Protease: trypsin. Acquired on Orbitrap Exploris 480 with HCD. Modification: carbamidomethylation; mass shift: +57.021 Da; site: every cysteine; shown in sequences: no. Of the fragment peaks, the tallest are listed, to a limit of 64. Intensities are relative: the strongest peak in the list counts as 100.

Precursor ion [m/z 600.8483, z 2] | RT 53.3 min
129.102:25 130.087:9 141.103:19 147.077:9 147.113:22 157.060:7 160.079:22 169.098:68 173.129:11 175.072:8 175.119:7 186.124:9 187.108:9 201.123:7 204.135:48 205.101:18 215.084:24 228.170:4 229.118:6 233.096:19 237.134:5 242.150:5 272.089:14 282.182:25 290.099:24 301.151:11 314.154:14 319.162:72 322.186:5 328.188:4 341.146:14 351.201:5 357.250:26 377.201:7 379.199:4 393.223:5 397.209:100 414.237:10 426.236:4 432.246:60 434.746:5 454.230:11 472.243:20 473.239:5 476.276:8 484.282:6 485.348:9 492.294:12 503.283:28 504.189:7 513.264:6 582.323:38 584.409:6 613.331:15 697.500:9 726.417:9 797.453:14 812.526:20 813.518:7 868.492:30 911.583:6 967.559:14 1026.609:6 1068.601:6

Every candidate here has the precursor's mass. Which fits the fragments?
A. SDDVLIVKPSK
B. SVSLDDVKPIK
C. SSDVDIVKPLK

C fits best.

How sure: 99%
Annotated peaks: y1 (147.11); y3 (357.25); y4 (485.35); y5 (584.41); y6 (697.50); y7 (812.53); y8 (911.58); y9 (1026.61); b2 (175.07); b3 (290.10); b5 (504.19); y1-H2O (129.10); y1-NH3 (130.09); b2-H2O (157.06); b3-H2O (272.09); a2 (147.08)
Further peaks fit a co-eluting peptide: MTVAALHVTEK, 2+, precursor 600.33. Ions: b2 (233.10); y3 (377.20); y4 (476.28); y5 (613.33); y6 (726.42); y7 (797.45); y8 (868.49); y9 (967.56); y10 (1068.60)